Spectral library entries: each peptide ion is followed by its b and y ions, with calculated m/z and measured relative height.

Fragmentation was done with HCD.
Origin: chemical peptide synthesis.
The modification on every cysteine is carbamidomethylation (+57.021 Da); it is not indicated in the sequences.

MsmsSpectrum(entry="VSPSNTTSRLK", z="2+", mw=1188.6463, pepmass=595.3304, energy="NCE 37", m_z=[502.280, 906.500, 819.468, 1003.553, 705.425, 604.378, 545.796, 187.108, 453.754, 503.330, 147.113, 410.238, 1090.585, 260.197, 416.298, 353.216], rel_int=[999, 759, 480, 430, 320, 310, 260, 140, 140, 130, 50, 50, 50, 30, 30, 20], annotation=["y9^2+", "y8", "y7", "y9", "y6", "y5", "y10^2+", "b2", "y8^2+", "y4", "y1", "y7^2+", "y10", "y2", "y3", "y6^2+"])

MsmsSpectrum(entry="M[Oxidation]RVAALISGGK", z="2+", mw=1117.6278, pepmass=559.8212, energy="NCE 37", m_z=[348.188, 261.156, 658.370, 204.134, 147.113, 545.286, 461.272, 771.455, 716.430, 815.499, 645.393, 486.303, 574.356, 858.487, 915.508, 474.249, 972.530, 304.144, 329.689, 273.147, 429.747], rel_int=[999, 689, 619, 589, 440, 280, 170, 170, 90, 90, 60, 50, 50, 50, 50, 40, 40, 30, 30, 20, 10], annotation=["y4", "y3", "b6", "y2", "y1", "b5", "y5", "b7", "y8", "y9", "y7", "y10^2+", "y6", "b8", "b9", "b4", "b10", "b2", "b6^2+", "b5^2+", "b8^2+"])

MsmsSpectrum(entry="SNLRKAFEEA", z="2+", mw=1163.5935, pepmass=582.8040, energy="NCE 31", m_z=[538.280, 946.510, 202.082, 473.759, 817.468, 670.399, 471.267, 599.362, 539.288, 219.098, 409.238, 850.442, 963.526, 315.166, 348.140, 482.267, 495.209], rel_int=[999, 619, 549, 539, 440, 380, 240, 240, 230, 180, 160, 120, 110, 100, 100, 90, 50], annotation=["b9^2+", "b8", "b2", "b8^2+", "b7", "b6", "b4", "b5", "y9^2+", "y2", "b7^2+", "y7", "y8", "b3", "y3", "y8^2+", "y4"])

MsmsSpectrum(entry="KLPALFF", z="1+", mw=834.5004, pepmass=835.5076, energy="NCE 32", m_z=[594.329, 313.155, 670.429, 523.360, 426.239, 410.276, 707.413, 166.086, 242.186], rel_int=[999, 210, 160, 140, 100, 90, 70, 60, 60], annotation=["y5", "y2", "b6", "b5", "y3", "b4", "y6", "y1", "b2"])

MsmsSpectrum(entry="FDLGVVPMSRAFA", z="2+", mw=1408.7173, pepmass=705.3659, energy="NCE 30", m_z=[779.387, 878.455, 532.277, 1034.545, 263.103, 433.208, 977.524, 631.345, 376.187, 390.197, 1147.629, 551.294, 682.334, 439.731, 1262.656], rel_int=[999, 430, 190, 160, 130, 110, 60, 50, 40, 30, 30, 20, 20, 10, 10], annotation=["y7", "y8", "b5", "y10", "b2", "b4", "y9", "b6", "b3", "y7^2+", "y11", "y5", "y6", "y8^2+", "y12"])

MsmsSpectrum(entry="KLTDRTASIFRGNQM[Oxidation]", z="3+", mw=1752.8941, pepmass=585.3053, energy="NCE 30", m_z=[756.865, 813.407, 794.931, 166.053, 730.902, 768.346, 648.828, 706.341, 242.186, 437.243, 645.370, 393.727, 493.785, 621.277, 873.479, 968.462, 294.112, 458.261, 567.319, 673.881, 881.430, 358.208, 465.176, 1039.499, 1140.547], rel_int=[999, 949, 250, 240, 160, 130, 90, 70, 60, 40, 40, 30, 30, 30, 30, 30, 20, 20, 20, 20, 20, 10, 10, 10, 10], annotation=["y13^2+", "y14^2+", "b14^2+", "y1", "b13^2+", "y6", "y11^2+", "y12^2+", "b2", "b8^2+", "b11^2+", "b7^2+", "b9^2+", "y5", "b8", "y8", "y2", "b4", "b10^2+", "b12^2+", "y7", "b6^2+", "y4", "y9", "y10"])

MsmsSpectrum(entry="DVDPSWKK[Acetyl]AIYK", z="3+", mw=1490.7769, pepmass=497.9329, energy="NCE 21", m_z=[639.348, 581.835, 215.103, 330.130, 533.308, 310.176], rel_int=[999, 609, 160, 50, 20, 10], annotation=["y10^2+", "y9^2+", "b2", "b3", "y8^2+", "y2"])

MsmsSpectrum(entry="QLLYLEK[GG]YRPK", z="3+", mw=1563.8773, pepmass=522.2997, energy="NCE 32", m_z=[605.833, 524.301, 563.330, 662.375, 934.510, 805.468, 244.166, 467.759, 1047.595, 403.238, 400.267, 242.150, 709.893, 718.917, 147.113, 355.234, 1210.658, 282.169, 518.297], rel_int=[999, 819, 669, 539, 490, 420, 310, 240, 230, 220, 190, 90, 60, 60, 50, 50, 50, 20, 20], annotation=["y8^2+", "y7^2+", "y4", "y9^2+", "y6", "y5", "y2", "y6^2+", "y7", "y5^2+", "y3", "b2", "b10^2+", "y10^2+", "y1", "b3", "y8", "y4^2+", "b4"])

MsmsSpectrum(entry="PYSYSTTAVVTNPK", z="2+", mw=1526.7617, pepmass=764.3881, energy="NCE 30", m_z=[261.123, 1267.653, 348.155, 1017.557, 244.166, 930.525, 1180.621, 829.478, 459.256, 558.325, 728.430, 657.393, 358.208, 1430.716, 511.219, 147.113, 598.251, 970.452, 871.383, 1069.520, 800.346, 699.298], rel_int=[999, 979, 749, 719, 500, 400, 380, 360, 350, 320, 280, 240, 220, 220, 130, 70, 60, 60, 40, 30, 20, 10], annotation=["b2", "y12", "b3", "y10", "y2", "y9", "y11", "y8", "y4", "y5", "y7", "y6", "y3", "y13", "b4", "y1", "b5", "b9", "b8", "b10", "b7", "b6"])

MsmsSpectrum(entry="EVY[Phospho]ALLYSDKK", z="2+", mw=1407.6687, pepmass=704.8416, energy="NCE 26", m_z=[640.330, 753.414, 477.267, 275.208, 590.786, 866.498, 1180.565, 937.535, 543.185, 656.269, 147.113, 769.353, 390.235, 229.118, 472.148, 932.417, 1262.570], rel_int=[999, 609, 509, 330, 280, 230, 220, 190, 130, 130, 110, 100, 80, 70, 70, 40, 30], annotation=["y5", "y6", "y4", "y2", "y9^2+", "y7", "y9", "y8", "b4", "b5", "y1", "b6", "y3", "b2", "b3", "b7", "b10"])

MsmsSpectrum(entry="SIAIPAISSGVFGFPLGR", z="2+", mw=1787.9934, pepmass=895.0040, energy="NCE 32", m_z=[272.160, 1404.763, 201.123, 1123.589, 702.885, 1036.557, 442.277, 793.436, 385.245, 949.525, 1236.674, 646.367, 1307.711, 553.334, 759.427, 175.119, 232.140, 589.346, 618.840, 892.504, 1517.848, 1588.885], rel_int=[999, 909, 430, 270, 210, 160, 130, 110, 80, 80, 80, 70, 50, 40, 40, 20, 20, 20, 20, 20, 10, 10], annotation=["b3", "y14", "b2", "y11", "y14^2+", "y10", "y4", "y7", "b4", "y9", "y12", "y6", "y13", "b6", "y15^2+", "y1", "y2", "y5", "y12^2+", "y8", "y15", "y16"])

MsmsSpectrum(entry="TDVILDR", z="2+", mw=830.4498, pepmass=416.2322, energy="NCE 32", m_z=[516.314, 615.382, 217.082, 403.230, 175.119, 730.409, 316.150, 290.146], rel_int=[999, 869, 719, 659, 559, 270, 150, 120], annotation=["y4", "y5", "b2", "y3", "y1", "y6", "b3", "y2"])